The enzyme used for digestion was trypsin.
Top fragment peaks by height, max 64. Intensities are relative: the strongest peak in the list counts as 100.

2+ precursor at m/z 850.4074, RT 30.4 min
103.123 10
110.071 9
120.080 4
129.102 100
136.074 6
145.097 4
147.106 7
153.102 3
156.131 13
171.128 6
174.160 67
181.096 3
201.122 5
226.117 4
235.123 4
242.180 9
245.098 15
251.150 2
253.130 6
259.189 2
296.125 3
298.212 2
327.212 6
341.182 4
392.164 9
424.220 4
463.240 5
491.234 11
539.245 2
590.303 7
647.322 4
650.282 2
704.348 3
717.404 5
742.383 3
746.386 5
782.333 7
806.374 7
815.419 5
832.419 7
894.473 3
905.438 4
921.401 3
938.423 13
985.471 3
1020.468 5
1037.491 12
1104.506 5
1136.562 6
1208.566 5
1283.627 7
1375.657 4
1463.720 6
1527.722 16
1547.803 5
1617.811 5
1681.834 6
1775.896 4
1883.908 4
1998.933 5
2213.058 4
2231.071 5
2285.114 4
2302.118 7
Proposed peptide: TAPM(ox)FVVGVNEDKYN
How sure: 0.80
Runners-up: TAP(ox)MFVVGVNEDKYN (confidence 0.15)
The peaks do not settle the modification site.
Precursor neutral mass: 1698.800 Da
Peak assignments for the leading candidate: y13 at 1527.722, y8 at 938.423, y9 at 1037.491, y11 at 1283.627, y6 at 782.333, y10 at 1136.562, y13-CH4SO at 1463.720, Imm-Y at 136.074, y9-NH3 at 1020.468, Imm-F at 120.080, y3 at 424.220, a2 at 145.097, y8-NH3 at 921.401, y2 at 296.125, y4 at 539.245, y5-H2O at 650.282